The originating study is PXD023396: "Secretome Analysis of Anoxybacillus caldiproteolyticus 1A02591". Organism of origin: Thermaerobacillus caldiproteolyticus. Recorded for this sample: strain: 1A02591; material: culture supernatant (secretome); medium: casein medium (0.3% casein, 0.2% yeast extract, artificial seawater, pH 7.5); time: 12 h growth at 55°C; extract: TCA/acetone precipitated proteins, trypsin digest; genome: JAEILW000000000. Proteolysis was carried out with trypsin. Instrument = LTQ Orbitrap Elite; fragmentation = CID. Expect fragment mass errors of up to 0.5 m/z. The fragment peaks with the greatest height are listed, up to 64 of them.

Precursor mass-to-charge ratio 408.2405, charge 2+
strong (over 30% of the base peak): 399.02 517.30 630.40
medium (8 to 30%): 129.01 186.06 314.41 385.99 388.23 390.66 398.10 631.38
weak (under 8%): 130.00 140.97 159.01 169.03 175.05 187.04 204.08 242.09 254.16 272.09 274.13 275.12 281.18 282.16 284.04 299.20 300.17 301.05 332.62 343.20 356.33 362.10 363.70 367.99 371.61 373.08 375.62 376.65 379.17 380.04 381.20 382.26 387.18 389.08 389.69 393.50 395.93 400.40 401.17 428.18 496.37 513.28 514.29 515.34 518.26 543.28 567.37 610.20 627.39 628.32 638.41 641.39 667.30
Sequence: GKIENVR (prob. 99%)
Monoisotopic mass: 814.4661 Da | Mass error: +0.4 ppm | Matched intensity: 59% | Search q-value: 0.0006 | Organism: Thermaerobacillus caldiproteolyticus | Measured neutral mass: 814.466 Da | Residues whose order the peaks leave open: G1-K2, N5-V6
Assigned peaks:
169.03: b2-NH3
175.05: y1
186.06: b2
281.18: b3-H2O
299.20: b3
388.23: y3
389.08: y3 M+1
399.02: parent-H2O^2
428.18: b4
517.30: y4
518.26: y4 M+1
630.40: y5
631.38: y5 M+1
641.39: b6